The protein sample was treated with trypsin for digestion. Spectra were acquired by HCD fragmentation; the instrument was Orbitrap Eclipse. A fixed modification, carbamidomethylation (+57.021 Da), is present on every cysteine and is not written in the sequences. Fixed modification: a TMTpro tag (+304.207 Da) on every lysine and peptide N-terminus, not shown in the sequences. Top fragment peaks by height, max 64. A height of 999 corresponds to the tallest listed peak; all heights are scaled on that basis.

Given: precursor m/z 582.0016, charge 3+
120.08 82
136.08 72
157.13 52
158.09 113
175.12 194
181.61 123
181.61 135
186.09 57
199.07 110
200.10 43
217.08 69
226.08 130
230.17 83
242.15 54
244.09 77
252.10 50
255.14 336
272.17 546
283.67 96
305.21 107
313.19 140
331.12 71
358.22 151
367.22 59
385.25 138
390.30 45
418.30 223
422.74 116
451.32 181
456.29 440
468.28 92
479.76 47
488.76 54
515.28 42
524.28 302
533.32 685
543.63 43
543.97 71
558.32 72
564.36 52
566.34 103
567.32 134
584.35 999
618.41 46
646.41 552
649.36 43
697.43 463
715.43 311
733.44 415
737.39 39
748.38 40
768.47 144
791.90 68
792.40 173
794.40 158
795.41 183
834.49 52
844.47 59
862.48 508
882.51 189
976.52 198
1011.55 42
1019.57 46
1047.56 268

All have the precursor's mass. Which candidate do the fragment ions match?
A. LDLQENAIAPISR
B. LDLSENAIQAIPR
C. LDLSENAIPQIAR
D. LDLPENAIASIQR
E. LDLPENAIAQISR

B
Matched b and y ion counts: 5 for A, 16 for B, 13 for C, 4 for D and 4 for E.

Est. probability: 99%
Assigned peaks:
m/z 158.09: y1-NH3
m/z 175.12: y1
m/z 186.09: internal NA
m/z 199.07: internal SE-H2O
m/z 200.10: internal QA
m/z 217.08: internal SE
m/z 226.08: internal EN-H2O
m/z 242.15: internal IQ
m/z 244.09: internal EN
m/z 255.14: y2-NH3
m/z 272.17: y2
m/z 305.21: whole tag
m/z 313.19: internal AIQ
m/z 331.12: internal SEN
m/z 385.25: y3
m/z 390.30: a1
m/z 418.30: b1
m/z 456.29: y4
m/z 533.32: b2
m/z 567.32: y5-NH3
m/z 584.35: y5
m/z 618.41: a3
m/z 646.41: b3
m/z 697.43: y6
m/z 715.43: b4-H2O
m/z 733.44: b4
m/z 768.47: y7
m/z 834.49: a5
m/z 844.47: b5-H2O
m/z 862.48: b5
m/z 882.51: y8
m/z 976.52: b6
m/z 1011.55: y9
m/z 1019.57: a7
m/z 1047.56: b7